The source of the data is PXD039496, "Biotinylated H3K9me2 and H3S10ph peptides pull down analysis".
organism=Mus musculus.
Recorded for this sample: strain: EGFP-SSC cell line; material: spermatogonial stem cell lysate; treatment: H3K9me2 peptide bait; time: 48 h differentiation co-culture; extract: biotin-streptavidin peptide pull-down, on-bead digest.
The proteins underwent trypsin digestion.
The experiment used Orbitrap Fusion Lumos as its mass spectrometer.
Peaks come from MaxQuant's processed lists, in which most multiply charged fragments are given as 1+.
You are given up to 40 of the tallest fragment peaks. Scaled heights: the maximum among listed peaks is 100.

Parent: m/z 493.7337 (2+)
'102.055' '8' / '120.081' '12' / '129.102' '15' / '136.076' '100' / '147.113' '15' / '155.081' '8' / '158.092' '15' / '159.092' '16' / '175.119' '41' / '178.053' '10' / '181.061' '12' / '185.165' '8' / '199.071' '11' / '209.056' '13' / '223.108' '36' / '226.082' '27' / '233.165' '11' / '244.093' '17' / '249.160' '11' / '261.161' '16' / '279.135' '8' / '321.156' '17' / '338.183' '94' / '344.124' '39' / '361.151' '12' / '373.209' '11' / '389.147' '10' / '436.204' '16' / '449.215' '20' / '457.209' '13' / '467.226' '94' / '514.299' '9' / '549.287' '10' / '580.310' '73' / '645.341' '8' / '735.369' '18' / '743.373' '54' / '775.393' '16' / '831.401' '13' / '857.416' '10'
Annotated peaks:
- y1, 175.119
- y2, 338.183
- y3, 467.226
- y4, 580.310
- y5, 743.373
- y6, 857.416
- b2, 244.093
- y1-NH3, 158.092
- y2-NH3, 321.156
- y3-H2O, 449.215
- b2-H2O, 226.082
- b3-H2O, 389.147
- a1, 102.055
- immonium Y, 136.076
Likeliest peptide: ENYLEYR (99%)
Modified residues: none; Calculated mass: 985.4505 Da; Explained intensity: 61%; Precursor neutral mass: 985.453 Da; Stretches of unproven order: none